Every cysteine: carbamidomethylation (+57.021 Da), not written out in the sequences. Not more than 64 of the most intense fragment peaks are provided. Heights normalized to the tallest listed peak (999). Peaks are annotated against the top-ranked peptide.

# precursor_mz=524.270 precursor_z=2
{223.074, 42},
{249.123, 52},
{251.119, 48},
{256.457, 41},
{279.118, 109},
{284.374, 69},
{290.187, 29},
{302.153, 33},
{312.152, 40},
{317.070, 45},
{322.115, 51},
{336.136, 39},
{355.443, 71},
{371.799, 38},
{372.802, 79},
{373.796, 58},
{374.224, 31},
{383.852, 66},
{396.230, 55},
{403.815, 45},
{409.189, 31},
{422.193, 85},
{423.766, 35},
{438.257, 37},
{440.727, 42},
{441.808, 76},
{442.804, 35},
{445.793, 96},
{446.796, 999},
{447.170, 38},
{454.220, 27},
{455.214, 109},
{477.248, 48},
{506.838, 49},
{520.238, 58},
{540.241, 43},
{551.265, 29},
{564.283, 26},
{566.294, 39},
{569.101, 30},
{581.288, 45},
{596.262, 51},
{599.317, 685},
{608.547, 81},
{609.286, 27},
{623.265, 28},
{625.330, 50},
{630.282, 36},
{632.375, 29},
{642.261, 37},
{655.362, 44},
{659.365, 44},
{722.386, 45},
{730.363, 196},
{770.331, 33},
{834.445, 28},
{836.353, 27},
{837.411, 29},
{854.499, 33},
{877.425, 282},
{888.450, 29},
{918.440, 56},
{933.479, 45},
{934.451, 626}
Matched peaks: 599.317 y5, 730.363 y6, 877.425 y7, 934.451 y8, 290.187 a3, 336.136 int. GFM
ID: LGFMGFFTK
P(correct): 99%
Formula: C52H74N10O11S
Theoretical neutral mass: 1046.5259 Da
Share of listed intensity explained: 33%
Bond coverage: 4 of 8
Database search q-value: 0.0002
Species: Brucella abortus
Measured neutral mass: 1046.525 Da

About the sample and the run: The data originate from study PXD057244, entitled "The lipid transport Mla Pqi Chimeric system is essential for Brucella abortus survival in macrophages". Sampled organism(s): Brucella abortus. The sample: material: cell lysate; extract: Strep-tag affinity pull-down of MpcA (MagStrep XT beads). Protease: trypsin. The instrument was timsTOF Pro.